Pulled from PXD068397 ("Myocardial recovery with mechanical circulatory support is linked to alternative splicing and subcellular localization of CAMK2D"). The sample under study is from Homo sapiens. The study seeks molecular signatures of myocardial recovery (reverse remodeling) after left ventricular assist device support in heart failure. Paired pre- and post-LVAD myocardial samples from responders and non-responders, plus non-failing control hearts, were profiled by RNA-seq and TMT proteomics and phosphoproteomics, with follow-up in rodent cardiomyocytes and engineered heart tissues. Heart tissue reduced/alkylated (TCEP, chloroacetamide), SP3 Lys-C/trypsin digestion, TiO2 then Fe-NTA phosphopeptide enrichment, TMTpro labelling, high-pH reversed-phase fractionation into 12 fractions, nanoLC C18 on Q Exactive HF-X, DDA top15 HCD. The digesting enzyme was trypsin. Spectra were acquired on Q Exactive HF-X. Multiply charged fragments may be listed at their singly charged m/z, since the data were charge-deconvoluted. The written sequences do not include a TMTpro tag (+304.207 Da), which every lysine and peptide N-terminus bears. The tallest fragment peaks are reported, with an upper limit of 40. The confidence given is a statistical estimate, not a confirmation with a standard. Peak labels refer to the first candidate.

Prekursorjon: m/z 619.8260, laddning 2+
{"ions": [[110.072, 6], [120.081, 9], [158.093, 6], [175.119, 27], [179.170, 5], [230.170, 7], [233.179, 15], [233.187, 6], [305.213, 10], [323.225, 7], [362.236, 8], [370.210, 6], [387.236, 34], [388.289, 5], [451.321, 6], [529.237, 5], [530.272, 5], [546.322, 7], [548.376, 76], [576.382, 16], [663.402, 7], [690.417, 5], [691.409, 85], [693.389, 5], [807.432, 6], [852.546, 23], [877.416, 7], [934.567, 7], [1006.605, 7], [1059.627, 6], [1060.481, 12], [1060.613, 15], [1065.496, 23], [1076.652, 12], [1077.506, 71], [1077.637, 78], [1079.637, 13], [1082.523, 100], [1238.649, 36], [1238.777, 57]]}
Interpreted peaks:
mz,ion
175.119,y1 +R
877.416,y7
362.236,b1 +G
546.322,b3 +PS
693.389,b4 +F
807.432,b5 +N
158.093,y1-NH3
529.237,y4-NH3
1238.649,p
120.081,Imm-F
305.213,cleaved tag
Proposed peptide: GPSFNQER
Match probability: 0.90
Mass error: -0.1 ppm
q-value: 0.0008
Protein match: Protein PRRC2C (PRRC2C, Q9Y520)
Taxon: Homo sapiens